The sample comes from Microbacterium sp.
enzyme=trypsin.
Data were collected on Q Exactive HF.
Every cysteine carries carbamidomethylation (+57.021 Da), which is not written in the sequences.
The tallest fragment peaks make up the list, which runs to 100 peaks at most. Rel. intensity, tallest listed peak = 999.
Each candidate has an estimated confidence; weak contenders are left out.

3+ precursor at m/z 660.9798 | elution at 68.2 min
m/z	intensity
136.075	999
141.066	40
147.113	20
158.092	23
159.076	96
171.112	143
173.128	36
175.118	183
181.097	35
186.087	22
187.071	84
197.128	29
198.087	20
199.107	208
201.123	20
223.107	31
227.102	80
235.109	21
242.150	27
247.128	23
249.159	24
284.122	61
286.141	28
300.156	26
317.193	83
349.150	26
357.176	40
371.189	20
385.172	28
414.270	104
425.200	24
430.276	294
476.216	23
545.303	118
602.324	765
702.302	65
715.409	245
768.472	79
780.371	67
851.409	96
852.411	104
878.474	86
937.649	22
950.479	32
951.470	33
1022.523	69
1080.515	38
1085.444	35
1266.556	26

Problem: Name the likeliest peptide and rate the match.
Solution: GEPTPEGGYAGSYIGDLAAR - 99%

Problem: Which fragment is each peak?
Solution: y1 +R at 175.12, y3 +AA at 317.19, y4 +L at 430.28, y5 +D at 545.30, y6 +G at 602.32, y7 +I at 715.41, y8 +Y at 878.47, y10 +GS at 1022.52, b2 +GE at 187.07, b3 +P at 284.12, b4 +T at 385.17, y1-17 at 158.09, b12-18 at 1085.44, a2 at 159.08, a4 at 357.18, internal-IG at 171.11, internal-PT-18 at 181.10, internal-PT at 199.11, internal-EP at 227.10, internal-YA at 235.11, internal-IGD at 286.14, internal-DLA at 300.16, internal-GGYA at 349.15, internal-DLAA at 371.19, internal-EPTP at 425.20, Imm-Y at 136.08

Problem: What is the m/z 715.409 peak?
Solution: You are looking at y7 at m/z 715.409, which corresponds to the last 7 residues (IGDLAAR), charge 1+.

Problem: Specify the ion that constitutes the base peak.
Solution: It is Imm-Y at m/z 136.075: the immonium ion of tyrosine.